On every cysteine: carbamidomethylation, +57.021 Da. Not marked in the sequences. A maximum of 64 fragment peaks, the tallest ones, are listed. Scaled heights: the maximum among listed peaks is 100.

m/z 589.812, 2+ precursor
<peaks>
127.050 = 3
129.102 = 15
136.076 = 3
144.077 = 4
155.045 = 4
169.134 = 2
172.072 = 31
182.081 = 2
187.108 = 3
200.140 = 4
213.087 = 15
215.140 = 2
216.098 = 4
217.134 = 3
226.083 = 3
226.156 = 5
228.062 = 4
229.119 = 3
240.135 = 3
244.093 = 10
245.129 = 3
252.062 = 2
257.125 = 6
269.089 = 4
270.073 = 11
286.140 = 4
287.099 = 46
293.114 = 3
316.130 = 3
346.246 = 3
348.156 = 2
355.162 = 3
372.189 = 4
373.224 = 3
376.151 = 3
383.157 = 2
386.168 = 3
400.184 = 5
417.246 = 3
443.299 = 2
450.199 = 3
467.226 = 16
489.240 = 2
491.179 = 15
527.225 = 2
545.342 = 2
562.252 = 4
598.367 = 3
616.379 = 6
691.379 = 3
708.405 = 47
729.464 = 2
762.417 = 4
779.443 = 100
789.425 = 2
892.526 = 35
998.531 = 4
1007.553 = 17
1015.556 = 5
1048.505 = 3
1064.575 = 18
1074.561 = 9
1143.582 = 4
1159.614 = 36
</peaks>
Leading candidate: NGDIAKIREY
Confidence: firm, 99%
Molecular formula: C51H83N15O17
Theoretical neutral mass: 1177.6091 Da
Matched intensity: 64%
Bonds covered: 7 of 9
Assigned peaks:
* 182.081 = y1+
* 467.226 = y3+
* 708.405 = y5+
* 779.443 = y6+
* 892.526 = y7+
* 1007.553 = y8+
* 1064.575 = y9+
* 172.072 = b2+
* 287.099 = b3+
* 400.184 = b4+
* 293.114 = y2-H2O+
* 450.199 = y3-NH3+
* 691.379 = y5-NH3+
* 762.417 = y6-NH3+
* 155.045 = b2-NH3+
* 269.089 = b3-H2O+
* 270.073 = b3-NH3+
* 383.157 = b4-NH3+
* 144.077 = a2+
* 372.189 = a4+
* 200.140 = AK internal
* 229.119 = DI internal
* 286.140 = GDI internal
* 136.076 = imm. Y

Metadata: The sample was prepared from Caenorhabditis elegans. The sample: strain: syp-4::ha(ie29); gfp::cosa-1(meIs8); genotype: HA-tagged SYP-4, GFP-tagged COSA-1; material: meiotic nuclei from germline; time: young adult (48 hours after L1); medium: peptone-enriched nematode growth medium with E. coli OP50; treatment: bait: anti-HA antibody (SYP-4::HA); extract: anti-HA immunoprecipitation, in-gel digestion. Proteins were proteolysed with chymotrypsin.